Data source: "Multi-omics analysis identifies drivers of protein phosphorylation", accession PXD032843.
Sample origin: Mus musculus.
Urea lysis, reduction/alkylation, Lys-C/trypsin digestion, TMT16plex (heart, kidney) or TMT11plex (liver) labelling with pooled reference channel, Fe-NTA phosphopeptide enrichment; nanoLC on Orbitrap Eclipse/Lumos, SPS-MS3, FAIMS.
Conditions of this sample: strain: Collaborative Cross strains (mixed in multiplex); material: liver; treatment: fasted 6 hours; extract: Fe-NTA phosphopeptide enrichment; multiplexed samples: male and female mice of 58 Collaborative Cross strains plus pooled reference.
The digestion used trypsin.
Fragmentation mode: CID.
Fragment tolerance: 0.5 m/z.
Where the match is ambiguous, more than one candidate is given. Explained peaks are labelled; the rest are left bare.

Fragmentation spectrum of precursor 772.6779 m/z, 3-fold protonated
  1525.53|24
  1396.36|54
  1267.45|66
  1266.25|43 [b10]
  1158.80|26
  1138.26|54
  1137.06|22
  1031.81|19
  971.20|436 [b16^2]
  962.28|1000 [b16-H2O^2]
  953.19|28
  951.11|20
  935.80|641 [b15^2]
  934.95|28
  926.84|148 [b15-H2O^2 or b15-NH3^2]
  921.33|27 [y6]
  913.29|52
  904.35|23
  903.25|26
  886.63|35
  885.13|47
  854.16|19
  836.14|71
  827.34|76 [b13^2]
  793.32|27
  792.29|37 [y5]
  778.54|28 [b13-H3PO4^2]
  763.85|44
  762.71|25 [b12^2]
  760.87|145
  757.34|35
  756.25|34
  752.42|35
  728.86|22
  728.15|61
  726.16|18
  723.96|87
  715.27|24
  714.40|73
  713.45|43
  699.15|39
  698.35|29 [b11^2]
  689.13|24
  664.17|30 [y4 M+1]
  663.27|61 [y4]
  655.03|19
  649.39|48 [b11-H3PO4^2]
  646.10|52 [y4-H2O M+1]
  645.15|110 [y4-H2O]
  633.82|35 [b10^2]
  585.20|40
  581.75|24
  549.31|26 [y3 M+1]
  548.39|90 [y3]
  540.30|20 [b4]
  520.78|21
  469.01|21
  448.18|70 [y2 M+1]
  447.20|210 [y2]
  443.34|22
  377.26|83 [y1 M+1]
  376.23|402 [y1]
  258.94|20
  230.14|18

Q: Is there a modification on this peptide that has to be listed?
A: Yes. Mods: a TMT 6/10/11-plex tag on the N-terminus, phosphorylation on S6 and a TMT 6/10/11-plex tag on K17.

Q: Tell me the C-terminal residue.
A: K (lysine).

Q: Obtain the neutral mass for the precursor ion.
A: 2315.012 Da, from (m/z − 1.00728) × 3.

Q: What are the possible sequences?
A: [TMT6plex]-PAAADS[Phospho]EGEEEEEDTAK[TMT6plex] (prob. 99%)

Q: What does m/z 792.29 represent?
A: That peak, m/z 792.29, is y5: the last 5 residues (EDTAK), charge 1+.